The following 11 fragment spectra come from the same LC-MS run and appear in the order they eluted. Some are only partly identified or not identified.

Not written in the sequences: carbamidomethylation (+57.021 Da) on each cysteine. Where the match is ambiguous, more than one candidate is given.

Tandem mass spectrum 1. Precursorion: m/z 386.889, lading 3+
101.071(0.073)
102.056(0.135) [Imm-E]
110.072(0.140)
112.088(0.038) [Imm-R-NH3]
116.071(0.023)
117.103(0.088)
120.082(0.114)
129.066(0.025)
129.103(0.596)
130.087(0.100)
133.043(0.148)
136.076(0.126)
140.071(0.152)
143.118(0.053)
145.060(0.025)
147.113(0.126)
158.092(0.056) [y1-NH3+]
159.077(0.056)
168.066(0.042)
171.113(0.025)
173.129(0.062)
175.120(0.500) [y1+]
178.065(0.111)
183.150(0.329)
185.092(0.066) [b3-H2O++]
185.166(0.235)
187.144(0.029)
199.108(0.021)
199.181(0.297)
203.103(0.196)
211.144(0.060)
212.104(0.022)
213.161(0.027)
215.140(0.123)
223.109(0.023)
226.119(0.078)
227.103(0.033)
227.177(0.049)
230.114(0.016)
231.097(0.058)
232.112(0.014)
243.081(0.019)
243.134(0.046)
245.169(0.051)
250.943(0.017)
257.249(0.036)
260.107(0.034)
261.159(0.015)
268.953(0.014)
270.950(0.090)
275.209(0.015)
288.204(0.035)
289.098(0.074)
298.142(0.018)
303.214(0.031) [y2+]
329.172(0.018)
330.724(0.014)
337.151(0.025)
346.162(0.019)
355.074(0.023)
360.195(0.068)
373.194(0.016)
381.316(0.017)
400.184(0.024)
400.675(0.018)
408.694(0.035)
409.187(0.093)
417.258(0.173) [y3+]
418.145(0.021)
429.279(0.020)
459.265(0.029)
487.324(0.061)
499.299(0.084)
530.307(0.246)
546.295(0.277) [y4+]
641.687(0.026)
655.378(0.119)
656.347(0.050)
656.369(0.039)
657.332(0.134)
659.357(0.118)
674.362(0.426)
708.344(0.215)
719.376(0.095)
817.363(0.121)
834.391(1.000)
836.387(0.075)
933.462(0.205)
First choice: KEEILENKR
Conf.: 40%
Alternative assignments: nothing close

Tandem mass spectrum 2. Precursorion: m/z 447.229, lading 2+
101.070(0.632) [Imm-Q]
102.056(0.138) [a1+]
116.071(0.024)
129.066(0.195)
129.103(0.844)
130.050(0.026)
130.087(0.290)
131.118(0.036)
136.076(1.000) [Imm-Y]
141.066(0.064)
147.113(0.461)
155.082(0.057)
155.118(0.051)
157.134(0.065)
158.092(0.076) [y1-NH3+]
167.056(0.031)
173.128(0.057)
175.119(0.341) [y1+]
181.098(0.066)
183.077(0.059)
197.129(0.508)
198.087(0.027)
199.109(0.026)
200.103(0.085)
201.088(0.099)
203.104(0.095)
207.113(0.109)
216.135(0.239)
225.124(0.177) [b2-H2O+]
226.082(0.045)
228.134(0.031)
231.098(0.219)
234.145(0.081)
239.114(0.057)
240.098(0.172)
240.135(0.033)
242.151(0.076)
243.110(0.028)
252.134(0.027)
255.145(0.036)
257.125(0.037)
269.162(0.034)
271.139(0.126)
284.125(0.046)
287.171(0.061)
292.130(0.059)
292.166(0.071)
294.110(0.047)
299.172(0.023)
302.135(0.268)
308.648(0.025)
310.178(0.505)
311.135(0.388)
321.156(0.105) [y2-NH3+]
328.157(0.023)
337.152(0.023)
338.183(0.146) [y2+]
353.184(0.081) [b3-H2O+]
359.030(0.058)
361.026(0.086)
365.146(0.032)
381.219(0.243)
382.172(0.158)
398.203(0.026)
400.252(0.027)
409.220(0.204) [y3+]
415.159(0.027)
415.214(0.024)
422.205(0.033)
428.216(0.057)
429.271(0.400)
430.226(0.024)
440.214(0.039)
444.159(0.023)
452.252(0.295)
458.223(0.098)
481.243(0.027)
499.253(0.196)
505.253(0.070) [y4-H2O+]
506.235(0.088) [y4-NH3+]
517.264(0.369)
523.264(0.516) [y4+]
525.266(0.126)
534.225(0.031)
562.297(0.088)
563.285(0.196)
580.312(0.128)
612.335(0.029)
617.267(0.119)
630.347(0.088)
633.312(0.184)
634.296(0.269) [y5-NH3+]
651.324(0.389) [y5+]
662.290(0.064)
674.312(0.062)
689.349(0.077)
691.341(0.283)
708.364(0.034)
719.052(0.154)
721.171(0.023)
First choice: ELQNAYR
Conf.: 95%
Alternative assignments: nothing close
Looks chimeric with: SKTEALQQAAYK, charge 3, m/z 446.58; its peaks: 147.11 -> y1+, 216.14 -> b2+, 310.18 -> y2+, 452.25 -> y4+, 517.26 -> b5+, 580.31 -> y5+, 630.35 -> b6+

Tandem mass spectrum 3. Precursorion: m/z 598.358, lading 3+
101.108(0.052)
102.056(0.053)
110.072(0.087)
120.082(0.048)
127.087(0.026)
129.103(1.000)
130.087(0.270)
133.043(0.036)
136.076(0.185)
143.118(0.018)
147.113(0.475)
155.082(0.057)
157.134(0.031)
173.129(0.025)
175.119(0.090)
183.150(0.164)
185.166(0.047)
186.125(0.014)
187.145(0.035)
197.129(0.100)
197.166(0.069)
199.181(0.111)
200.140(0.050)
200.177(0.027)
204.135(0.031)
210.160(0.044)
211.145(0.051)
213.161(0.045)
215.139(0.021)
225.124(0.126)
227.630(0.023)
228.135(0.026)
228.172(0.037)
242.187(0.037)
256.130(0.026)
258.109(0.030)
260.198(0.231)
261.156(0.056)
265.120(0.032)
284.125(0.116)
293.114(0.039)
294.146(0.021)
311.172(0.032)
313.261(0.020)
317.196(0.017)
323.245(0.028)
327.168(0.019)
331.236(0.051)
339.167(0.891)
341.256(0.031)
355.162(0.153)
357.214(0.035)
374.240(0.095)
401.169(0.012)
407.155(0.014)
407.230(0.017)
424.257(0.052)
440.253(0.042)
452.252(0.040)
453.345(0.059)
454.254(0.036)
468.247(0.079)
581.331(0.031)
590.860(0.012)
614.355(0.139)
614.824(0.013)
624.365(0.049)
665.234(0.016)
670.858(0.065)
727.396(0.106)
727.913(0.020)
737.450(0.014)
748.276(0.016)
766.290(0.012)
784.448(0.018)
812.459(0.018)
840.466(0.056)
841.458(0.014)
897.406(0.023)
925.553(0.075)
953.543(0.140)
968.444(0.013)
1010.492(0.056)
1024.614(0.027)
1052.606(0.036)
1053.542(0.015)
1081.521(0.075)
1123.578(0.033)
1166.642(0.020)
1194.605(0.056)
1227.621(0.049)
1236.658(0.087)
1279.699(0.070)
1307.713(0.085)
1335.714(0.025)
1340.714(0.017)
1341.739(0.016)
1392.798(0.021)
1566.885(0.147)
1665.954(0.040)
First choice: unassigned

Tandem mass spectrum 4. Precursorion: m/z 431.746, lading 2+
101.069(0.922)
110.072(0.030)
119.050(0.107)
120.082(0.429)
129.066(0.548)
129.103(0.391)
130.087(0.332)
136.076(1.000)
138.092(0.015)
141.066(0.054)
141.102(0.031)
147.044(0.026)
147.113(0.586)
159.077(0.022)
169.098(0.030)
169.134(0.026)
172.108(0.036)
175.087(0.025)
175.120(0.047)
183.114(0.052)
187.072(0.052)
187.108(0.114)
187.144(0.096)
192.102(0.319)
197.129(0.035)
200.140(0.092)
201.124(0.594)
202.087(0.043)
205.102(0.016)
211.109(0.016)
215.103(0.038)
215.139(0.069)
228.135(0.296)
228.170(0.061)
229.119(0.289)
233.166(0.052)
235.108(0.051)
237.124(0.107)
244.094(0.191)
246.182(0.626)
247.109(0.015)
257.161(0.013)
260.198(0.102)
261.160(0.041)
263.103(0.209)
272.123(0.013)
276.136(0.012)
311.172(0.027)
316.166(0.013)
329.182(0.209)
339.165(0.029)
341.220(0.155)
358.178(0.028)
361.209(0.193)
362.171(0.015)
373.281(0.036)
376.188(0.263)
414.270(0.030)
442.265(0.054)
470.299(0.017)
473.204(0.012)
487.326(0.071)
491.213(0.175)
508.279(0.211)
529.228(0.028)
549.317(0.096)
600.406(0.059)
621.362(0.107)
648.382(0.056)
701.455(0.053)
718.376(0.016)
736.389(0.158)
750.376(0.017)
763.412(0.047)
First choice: no reliable match
A peptide near this m/z would explain some peaks: GADLFDVK, charge 2, m/z 432.73; its peaks: 129.07 -> b2+, 147.11 -> y1+, 244.09 -> b3+, 246.18 -> y2+, 361.21 -> y3+, 508.28 -> y4+, 621.36 -> y5+, 736.39 -> y6+

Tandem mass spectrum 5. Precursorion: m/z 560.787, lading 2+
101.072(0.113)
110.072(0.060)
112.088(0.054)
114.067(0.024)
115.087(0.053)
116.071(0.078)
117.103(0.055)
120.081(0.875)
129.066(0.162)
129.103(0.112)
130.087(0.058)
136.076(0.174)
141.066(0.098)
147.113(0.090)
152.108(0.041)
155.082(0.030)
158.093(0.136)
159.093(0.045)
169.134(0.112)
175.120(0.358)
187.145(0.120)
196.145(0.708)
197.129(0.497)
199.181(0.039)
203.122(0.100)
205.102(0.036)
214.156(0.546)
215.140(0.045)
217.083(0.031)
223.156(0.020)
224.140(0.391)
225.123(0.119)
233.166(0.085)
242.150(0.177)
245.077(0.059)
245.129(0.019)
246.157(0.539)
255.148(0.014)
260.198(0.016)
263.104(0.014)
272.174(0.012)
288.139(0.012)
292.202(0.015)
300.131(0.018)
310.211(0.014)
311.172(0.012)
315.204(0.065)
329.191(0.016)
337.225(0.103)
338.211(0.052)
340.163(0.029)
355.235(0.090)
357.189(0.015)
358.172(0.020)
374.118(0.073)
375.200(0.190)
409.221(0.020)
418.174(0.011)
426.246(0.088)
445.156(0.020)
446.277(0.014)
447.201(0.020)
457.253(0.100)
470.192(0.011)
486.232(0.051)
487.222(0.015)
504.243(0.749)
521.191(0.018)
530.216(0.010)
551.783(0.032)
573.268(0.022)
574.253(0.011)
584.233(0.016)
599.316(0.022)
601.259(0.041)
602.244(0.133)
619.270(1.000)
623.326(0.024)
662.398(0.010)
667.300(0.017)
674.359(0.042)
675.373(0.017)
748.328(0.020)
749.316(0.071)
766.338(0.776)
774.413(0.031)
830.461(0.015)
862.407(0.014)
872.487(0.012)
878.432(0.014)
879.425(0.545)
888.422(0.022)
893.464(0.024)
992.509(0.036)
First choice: no reliable match

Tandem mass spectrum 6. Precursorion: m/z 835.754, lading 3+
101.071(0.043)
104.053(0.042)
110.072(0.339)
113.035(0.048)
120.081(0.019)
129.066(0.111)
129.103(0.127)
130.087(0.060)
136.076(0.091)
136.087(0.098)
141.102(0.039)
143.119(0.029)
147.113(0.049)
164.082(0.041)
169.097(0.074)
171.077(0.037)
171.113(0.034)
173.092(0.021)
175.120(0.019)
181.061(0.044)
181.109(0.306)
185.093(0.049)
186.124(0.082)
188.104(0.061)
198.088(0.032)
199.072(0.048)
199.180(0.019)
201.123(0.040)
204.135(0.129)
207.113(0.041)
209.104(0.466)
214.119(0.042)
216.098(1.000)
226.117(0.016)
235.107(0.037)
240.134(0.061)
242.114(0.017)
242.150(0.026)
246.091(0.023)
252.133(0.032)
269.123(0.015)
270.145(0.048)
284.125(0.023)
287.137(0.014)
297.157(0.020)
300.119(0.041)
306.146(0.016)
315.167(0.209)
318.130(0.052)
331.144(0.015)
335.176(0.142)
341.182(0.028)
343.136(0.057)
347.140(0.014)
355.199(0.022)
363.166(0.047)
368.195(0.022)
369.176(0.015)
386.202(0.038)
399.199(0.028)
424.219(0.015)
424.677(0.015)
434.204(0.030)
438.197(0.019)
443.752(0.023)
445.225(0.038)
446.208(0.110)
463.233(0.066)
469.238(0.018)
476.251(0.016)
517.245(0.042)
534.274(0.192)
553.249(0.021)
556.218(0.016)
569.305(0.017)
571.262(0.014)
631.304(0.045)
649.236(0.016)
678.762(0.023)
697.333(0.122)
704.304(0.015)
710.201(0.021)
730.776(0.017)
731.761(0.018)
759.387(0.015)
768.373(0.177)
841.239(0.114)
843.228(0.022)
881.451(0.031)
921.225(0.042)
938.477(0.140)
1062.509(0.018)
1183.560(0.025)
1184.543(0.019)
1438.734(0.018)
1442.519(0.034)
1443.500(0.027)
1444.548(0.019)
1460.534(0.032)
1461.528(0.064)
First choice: no reliable match
A peptide near this m/z would explain some peaks: TNVATNMGIAYAQMGK, charge 2, m/z 835.41; its peaks: 147.11 -> y1+, 204.14 -> y2+, 216.10 -> b2+, 315.17 -> b3+, 335.18 -> y3+, 386.20 -> b4+, 463.23 -> y4+, 534.27 -> y5+, 697.33 -> y6+, 768.37 -> y7+, 881.45 -> y8+, 938.48 -> y9+, 1183.56 -> y11+

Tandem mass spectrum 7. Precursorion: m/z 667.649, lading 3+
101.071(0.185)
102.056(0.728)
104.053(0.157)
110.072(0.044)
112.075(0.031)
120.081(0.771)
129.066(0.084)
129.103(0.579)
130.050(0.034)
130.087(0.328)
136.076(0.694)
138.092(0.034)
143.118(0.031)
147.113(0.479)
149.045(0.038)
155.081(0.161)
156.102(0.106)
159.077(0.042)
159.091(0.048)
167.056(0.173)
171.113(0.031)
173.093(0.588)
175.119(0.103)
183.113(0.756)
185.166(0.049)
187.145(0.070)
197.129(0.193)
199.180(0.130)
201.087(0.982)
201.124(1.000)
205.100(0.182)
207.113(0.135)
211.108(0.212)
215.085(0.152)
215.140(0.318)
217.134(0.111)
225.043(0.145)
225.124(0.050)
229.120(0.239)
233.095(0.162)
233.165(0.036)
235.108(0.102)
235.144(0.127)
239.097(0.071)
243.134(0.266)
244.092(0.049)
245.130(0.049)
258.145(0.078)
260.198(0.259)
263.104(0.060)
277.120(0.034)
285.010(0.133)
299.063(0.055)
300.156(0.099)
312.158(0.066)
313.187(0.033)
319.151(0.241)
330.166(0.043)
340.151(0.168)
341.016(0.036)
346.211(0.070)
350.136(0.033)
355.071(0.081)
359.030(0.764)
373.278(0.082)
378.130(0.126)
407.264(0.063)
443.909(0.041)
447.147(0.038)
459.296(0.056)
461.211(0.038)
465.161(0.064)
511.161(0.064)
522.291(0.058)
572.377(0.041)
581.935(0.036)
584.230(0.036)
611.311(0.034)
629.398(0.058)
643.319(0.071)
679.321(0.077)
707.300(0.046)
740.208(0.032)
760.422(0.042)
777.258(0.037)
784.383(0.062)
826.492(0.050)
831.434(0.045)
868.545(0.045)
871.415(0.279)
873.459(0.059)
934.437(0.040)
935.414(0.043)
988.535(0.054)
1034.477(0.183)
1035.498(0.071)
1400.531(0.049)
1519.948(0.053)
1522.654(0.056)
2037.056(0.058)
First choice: no peptide assigned
A peptide near this m/z would explain some peaks: AEVYSFDDFLK, charge 2, m/z 667.32; its peaks: 147.11 -> y1+, 201.09 -> b2+, 260.20 -> y2+, 300.16 -> b3+, 407.26 -> y3+, 522.29 -> y4+, 784.38 -> y6+, 871.42 -> y7+, 1034.48 -> y8+

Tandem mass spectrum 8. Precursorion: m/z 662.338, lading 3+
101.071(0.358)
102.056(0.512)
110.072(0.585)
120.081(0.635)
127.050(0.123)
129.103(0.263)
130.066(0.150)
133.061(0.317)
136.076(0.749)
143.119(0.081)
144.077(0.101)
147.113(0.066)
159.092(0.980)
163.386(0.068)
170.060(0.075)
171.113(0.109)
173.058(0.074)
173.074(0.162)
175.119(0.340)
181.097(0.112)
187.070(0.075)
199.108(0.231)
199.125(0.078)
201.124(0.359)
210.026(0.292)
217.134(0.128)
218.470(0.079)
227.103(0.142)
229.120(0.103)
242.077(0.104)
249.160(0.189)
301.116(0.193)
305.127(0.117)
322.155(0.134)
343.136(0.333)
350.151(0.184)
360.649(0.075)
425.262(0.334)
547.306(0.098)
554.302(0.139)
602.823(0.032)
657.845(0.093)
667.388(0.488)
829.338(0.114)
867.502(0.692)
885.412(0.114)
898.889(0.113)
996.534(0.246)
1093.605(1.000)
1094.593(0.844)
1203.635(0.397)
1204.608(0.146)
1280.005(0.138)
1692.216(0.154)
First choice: unknown
A peptide near this m/z would explain some peaks: NGEWYLQPESLLEHIR, charge 3, m/z 662.00; its peaks: 175.12 -> y1+, 301.12 -> b3+, 425.26 -> y3+, 554.30 -> y4+, 667.39 -> y5+, 867.50 -> y7+, 1093.61 -> y9+

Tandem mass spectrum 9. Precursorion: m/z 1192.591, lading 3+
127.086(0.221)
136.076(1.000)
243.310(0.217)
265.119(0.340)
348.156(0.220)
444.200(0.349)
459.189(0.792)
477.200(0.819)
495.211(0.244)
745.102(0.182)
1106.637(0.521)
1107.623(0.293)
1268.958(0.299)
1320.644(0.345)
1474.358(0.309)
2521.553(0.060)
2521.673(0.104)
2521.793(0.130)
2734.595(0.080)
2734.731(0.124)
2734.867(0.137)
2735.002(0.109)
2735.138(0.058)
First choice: no confident match

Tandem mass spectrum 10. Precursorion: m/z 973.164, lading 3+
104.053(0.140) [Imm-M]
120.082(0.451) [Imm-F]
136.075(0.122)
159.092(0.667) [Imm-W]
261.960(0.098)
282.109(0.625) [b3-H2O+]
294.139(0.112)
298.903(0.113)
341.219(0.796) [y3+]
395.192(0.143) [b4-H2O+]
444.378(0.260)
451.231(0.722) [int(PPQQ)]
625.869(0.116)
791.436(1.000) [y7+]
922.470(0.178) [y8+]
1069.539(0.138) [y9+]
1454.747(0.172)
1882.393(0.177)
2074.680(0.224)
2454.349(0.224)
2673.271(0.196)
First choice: DPSIPVGTGPALDMIPTWFMPPQQPPK
Conf.: 60%
Alternative assignments: nothing close

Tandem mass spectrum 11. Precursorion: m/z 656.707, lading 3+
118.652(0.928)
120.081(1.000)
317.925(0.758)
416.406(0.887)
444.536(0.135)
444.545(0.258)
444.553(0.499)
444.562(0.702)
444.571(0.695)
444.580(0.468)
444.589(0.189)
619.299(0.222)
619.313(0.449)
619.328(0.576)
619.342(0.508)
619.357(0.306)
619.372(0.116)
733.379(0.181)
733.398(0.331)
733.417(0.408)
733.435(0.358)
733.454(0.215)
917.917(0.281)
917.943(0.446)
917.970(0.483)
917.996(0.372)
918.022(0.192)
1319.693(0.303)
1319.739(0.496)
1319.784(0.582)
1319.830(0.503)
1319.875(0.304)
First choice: unidentified

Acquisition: Experimental condition: material: cell pellet. Proteins were cut into peptides with trypsin. Instrument used: Q Exactive.